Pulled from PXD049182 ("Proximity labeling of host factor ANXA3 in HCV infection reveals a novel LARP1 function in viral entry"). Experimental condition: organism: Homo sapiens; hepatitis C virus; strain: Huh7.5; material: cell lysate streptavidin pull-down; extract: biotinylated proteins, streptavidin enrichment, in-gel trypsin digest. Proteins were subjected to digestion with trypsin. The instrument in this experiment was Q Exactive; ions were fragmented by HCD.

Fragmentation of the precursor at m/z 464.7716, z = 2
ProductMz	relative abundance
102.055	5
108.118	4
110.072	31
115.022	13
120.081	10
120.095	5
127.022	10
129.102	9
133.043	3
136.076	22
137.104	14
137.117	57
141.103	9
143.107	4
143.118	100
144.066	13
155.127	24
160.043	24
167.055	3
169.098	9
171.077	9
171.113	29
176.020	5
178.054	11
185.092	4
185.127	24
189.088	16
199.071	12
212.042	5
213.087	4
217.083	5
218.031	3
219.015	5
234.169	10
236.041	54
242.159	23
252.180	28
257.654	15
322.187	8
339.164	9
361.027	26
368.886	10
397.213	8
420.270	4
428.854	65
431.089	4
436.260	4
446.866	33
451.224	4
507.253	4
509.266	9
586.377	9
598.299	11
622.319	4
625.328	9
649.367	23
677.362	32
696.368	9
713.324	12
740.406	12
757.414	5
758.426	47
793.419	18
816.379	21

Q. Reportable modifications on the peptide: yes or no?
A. Yes, it has a heavy SILAC label on R5 and a heavy SILAC label on K9.

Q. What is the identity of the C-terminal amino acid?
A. Lysine, written K.

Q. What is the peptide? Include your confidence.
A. {"GLGDR(+10.01)PAPK(+8.01)": "99%"}

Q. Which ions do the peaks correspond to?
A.
  155.127 y1
  252.180 y2
  420.270 y4
  586.377 y5
  758.426 y7
  436.260 y8++
  171.113 b2
  509.266 b5
  677.362 b7
  137.117 y1-H2O
  234.169 y2-H2O
  143.118 a2
  649.367 a7
  339.164 internal-GDR(+10.01)

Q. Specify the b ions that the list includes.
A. b2, b5 and b7.